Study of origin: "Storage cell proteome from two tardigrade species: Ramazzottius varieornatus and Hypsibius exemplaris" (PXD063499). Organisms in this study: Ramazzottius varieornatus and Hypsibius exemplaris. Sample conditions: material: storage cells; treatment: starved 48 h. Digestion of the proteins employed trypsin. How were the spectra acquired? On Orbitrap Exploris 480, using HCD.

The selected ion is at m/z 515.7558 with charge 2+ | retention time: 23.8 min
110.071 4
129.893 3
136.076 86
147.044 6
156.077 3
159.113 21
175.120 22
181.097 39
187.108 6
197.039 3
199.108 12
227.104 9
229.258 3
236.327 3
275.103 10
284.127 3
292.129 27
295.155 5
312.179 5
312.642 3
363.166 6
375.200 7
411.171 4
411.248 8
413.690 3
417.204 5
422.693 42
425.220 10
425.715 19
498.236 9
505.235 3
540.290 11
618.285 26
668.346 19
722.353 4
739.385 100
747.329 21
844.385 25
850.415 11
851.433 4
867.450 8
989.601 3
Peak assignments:
175.120  y1 +R
312.179  y2 +H
411.248  y3 +V
540.290  y4 +E
668.346  y5 +Q
739.385  y6 +A
867.450  y7 +Q
292.129  b2 +YQ
363.166  b3 +A
295.155  y2-17
722.353  y6-17
850.415  y7-17
425.220  y7-18^2+
425.715  y7-17^2+
275.103  b2-17
110.071  immonium H
136.076  immonium Y
Leading candidate: YQAQEVHR (prob. 99%)
Molecular formula: C44H67N15O14
Error: -2.1 ppm
Share of listed intensity explained: 57%
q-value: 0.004
Protein match: Trans-1,2-dihydrobenzene-1,2-diol dehydrogenase (RvY_10670-1, A0A1D1VDI1)
Position in protein: 337-344
Organism: Ramazzottius varieornatus
Measured neutral mass: 1029.497 Da